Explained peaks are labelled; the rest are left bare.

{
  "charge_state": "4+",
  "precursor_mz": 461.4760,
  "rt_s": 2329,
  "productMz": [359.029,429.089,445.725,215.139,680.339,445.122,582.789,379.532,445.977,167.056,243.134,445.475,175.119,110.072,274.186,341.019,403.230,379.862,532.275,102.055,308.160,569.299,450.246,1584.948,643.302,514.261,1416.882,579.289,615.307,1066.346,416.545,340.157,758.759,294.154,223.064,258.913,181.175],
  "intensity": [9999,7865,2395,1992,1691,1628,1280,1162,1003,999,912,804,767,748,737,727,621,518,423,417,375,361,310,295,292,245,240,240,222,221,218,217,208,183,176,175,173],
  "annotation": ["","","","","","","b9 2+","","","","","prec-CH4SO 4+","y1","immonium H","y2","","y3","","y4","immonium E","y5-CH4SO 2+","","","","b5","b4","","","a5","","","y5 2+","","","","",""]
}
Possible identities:
* DRLEEVREHM[Oxidation]EEVR (highly likely)
Mods: oxidation on M10
Elemental formula: C74H123N25O28S
Calculated monoisotopic mass: 1841.8690 Da
Mass error: +3.2 ppm
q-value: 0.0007
Precursor neutral mass: 1841.875 Da
Stretches of unproven order: D1-E4, V6-H9

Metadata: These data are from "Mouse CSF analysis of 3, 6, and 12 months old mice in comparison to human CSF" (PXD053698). Species listed for the study: Homo sapiens and Mus musculus. The sample: material: cerebrospinal fluid. Digest: trypsin. Spectra were recorded on Q Exactive using HCD fragmentation.